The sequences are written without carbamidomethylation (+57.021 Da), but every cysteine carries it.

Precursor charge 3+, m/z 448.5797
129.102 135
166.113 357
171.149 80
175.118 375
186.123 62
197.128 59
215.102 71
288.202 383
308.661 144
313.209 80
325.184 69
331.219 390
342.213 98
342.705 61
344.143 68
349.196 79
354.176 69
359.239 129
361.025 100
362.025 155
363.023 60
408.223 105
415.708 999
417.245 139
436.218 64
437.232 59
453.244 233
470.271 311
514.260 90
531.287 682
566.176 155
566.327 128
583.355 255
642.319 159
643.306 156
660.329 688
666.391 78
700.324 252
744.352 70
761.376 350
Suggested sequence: KNVQLTENEIR, near certain
Error: -2.4 ppm; Bond coverage: 8 of 10; Protein match: Serine/threonine-protein phosphatase PP1-alpha catalytic subunit (PPP1CA, P62136); Protein positions: 26-36; Observed mass: 1342.717 Da
Annotation: y1+ 175.118, y2+ 288.202, b3-NH3+ 325.184, b3+ 342.213, b6++ 342.705, y3+ 417.245, b4-NH3+ 453.244, b4+ 470.271, y4-NH3+ 514.260, y4+ 531.287, b5-NH3+ 566.327, b5+ 583.355, y5-H2O+ 642.319, y5-NH3+ 643.306, y5+ 660.329, b6-H2O+ 666.391, y6-NH3+ 744.352, y6+ 761.376

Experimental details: This one is from Homo sapiens. Fragmentation type: HCD.